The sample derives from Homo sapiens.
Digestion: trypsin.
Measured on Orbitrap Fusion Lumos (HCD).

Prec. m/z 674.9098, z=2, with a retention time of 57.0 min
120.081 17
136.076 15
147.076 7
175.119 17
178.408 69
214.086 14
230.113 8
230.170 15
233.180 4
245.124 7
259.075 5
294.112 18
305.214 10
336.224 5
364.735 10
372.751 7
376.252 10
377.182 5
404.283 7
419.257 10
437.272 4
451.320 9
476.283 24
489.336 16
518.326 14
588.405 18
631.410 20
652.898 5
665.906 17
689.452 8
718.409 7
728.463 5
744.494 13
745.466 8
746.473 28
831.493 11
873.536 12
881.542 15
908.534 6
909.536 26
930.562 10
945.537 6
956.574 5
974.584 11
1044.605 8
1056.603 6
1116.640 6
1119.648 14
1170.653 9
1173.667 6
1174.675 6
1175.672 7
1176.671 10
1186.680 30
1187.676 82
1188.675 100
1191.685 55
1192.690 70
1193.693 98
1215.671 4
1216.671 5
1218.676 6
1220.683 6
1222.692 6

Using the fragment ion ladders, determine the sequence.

The precursor appears at m/z 674.9098 with charge 2+; its neutral mass is 1347.805 Da.

y ladder as read from the C-terminus, with water plus a proton (19.018) as the base:
y1 175.119: +156.101 = R
y? 476.283: +301.164 = a gap (residues unknown)
y? 718.409: +242.126 = a gap, perhaps E + L/I
y? 831.493: +113.084 = L/I
y? 930.562: +99.069 = V
Gap from the last y ion to MH+: 418.25 = N with the terminal +304.21

The b series goes from the N-terminus, and its starting value is a proton (1.007):
b1 419.257: +418.250 = N with the terminal +304.21
b2 518.326: +99.069 = V
b3 631.410: +113.084 = L/I
b4 744.494: +113.084 = L/I
b5 873.536: +129.042 = E
b6 974.584: +101.048 = T
MH+ minus water minus the last b ion: 356.22 = a gap (residues unknown)

From b 974.584, y 175.119 and the neutral mass: 200.12 = a gap, perhaps L/I + S, or T + V

Combined: [TMTpro]-NVLLET(200.12 Da)R. These steps give only the mass of each gap. Leu and Ile weigh the same, so both are written L.

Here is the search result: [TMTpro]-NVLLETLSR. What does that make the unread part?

200.12 Da is LS, whose residues add up to 200.116.
Its calculated mass is 1347.805 Da, and the precursor gives 1347.805.

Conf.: near certain, 99%
Fragment annotation: 175.119 = y1, 245.124 = y2-NH3, 305.214 = whole tag, 419.257 = b1, 476.283 = y4, 518.326 = b2, 631.410 = b3, 665.906 = precursor-H2O++, 718.409 = y6, 744.494 = b4, 831.493 = y7, 873.536 = b5, 930.562 = y8, 956.574 = b6-H2O, 974.584 = b6